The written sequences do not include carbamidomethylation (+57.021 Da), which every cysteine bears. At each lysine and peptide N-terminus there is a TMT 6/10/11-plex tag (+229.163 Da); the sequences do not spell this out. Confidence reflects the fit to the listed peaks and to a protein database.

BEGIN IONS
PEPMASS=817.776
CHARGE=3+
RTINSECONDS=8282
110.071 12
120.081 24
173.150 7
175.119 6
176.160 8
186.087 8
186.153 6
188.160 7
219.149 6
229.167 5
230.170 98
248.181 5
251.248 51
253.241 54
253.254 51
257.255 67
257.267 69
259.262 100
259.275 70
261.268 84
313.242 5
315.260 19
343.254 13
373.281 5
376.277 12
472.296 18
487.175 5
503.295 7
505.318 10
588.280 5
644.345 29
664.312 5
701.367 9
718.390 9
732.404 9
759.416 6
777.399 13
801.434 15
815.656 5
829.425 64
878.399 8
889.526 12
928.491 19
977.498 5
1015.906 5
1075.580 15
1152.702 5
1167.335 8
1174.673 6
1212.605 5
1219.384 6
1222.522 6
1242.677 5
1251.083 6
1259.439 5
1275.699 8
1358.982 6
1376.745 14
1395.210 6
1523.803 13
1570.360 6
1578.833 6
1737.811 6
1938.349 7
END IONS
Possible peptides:
#1 IEGDGQVFTTVADLDREK [secure, 99%]
Modifications: only the fixed ones
Bond coverage: 12 of 17
Precursor neutral mass: 2450.306 Da
What each peak is: 120.081 Imm-F | 230.170 intact tag | 315.260 a1 | 343.254 b1 | 376.277 y1 | 472.296 b2 | 505.318 y2 | 644.345 b4 | 701.367 b5 | 759.416 y4-NH3 | 801.434 a6 | 829.425 b6 | 889.526 y5 | 928.491 b7 | 1174.673 y8 | 1275.699 y9 | 1376.745 b11

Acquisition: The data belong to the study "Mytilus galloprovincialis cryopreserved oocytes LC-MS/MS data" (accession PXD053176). Sample organism: Mytilus galloprovincialis. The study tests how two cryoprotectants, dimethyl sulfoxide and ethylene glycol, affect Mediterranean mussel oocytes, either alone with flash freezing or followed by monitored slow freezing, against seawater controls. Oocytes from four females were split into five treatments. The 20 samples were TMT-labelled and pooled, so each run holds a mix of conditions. The sample: material: oocytes; multiplexed conditions: seawater control, DMSO 1.5 M, ethylene glycol 1.5 M, each cryoprotectant with flash freezing or monitored slow freezing; fraction: 4. The proteins were cleaved with trypsin. The mass spectrometer was LTQ Orbitrap Elite.